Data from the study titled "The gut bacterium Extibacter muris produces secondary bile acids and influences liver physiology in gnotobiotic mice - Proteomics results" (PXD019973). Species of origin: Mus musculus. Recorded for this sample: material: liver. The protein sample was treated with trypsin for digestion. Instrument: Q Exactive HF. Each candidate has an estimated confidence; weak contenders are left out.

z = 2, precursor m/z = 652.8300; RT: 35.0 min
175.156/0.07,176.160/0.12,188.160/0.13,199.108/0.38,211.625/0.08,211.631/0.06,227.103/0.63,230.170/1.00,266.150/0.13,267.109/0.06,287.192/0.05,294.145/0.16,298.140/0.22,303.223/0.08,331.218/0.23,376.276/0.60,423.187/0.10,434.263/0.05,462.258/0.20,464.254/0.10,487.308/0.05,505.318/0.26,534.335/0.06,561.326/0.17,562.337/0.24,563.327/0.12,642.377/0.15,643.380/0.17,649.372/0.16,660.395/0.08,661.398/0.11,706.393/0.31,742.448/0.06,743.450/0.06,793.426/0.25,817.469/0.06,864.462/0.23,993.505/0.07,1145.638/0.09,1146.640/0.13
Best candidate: (ac)-ATPEASGSGEK(tmt)
ID confidence: 0.99
PTMs: acetylation on the N-terminus and a TMT 6/10/11-plex tag on K11; Matched intensity: 50%; From protein: Cytochrome b5 type B (Cyb5b, Q9CQX2); Protein positions: 2-12; Order not fixed by the main ion series: A1-P3
Peak labels:
376.276: y(1)
505.318: y(2)
562.337: y(3)
649.372: y(4)
706.393: y(5)
793.426: y(6)
864.462: y(7)
993.505: y(8)
487.308: y(2)-H2O
294.145: b(3)-H2O
423.187: b(4)-H2O
298.140: int PEA
230.170: intact tag